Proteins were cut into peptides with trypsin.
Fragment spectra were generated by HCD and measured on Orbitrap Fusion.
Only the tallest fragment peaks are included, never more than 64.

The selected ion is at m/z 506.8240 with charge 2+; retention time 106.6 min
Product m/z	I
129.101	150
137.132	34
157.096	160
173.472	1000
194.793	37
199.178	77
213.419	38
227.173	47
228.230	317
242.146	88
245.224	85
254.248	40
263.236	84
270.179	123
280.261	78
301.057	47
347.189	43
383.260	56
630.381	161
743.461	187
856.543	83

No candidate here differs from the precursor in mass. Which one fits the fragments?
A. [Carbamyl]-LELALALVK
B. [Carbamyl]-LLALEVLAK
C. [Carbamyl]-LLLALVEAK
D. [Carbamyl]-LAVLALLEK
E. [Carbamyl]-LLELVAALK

C
Compare the matched b and y ions: 2 for A, 4 for B, 7 for C, 2 for D and 4 for E.

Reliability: probable, 85%
Peak annotations:
- 347.189: y3
- 630.381: y6
- 743.461: y7
- 856.543: y8
- 157.096: b1
- 270.179: b2
- 383.260: b3
- 129.101: a1